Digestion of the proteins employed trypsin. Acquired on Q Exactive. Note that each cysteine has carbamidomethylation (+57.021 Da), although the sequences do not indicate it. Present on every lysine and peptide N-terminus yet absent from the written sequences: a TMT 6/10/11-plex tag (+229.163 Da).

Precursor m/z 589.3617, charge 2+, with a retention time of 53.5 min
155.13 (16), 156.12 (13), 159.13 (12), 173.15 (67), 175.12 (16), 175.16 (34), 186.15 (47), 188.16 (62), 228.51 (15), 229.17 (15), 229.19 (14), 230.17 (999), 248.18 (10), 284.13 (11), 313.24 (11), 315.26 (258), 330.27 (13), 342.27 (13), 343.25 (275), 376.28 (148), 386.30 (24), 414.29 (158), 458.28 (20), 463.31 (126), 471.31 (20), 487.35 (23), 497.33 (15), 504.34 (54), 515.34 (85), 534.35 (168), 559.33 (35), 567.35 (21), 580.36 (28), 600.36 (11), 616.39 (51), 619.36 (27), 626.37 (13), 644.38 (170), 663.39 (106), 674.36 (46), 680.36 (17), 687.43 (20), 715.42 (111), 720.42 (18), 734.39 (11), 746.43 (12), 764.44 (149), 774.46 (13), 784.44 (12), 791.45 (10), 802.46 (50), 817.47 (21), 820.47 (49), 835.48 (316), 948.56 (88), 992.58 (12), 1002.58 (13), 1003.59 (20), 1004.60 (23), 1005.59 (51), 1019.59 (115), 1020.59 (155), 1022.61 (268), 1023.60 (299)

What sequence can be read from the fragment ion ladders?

The precursor is at m/z 589.3617, its charge is 2+, and its neutral mass is 1176.709 Da.

y-ion series, C-terminus onward, starting at 19.018 (water plus a proton):
y1 376.28: +357.26 = K(+229.16)
y2 463.31: +87.03 = S
y3 534.35: +71.04 = A
y4 663.39: +129.04 = E
y5 764.44: +101.05 = T
y6 835.48: +71.04 = A
Final y -> MH+: 342.24 = L/I with the terminal +229.16

Starting from a proton (1.007), the b series reads from the N-terminus:
b1 343.25: +342.24 = L/I with the terminal +229.16
b2 414.29: +71.04 = A
b3 515.34: +101.05 = T
b4 644.38: +129.04 = E
b5 715.42: +71.04 = A
b6 802.46: +87.04 = S
Going from the last b ion to the whole peptide (MH+ minus water): 357.25 = K(+229.16)

This spectrum was matched to IATEASK, which has a computed mass of 1176.712 Da. Note that the steps do not separate L from I.

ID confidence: 99%
Assignments: y1 (376.28) | y2 (463.31) | y3 (534.35) | y4 (663.39) | y5 (764.44) | y6 (835.48) | b1 (343.25) | b2 (414.29) | b3 (515.34) | b4 (644.38) | b5 (715.42) | b6 (802.46) | y5-18 (746.43) | y6-18 (817.47) | b3-18 (497.33) | b4-18 (626.37) | b6-18 (784.44) | a1 (315.26) | a2 (386.30) | a3 (487.35) | a4 (616.39) | a5 (687.43) | a6 (774.46) | precursor-18^2+ (580.36) | intact tag (230.17)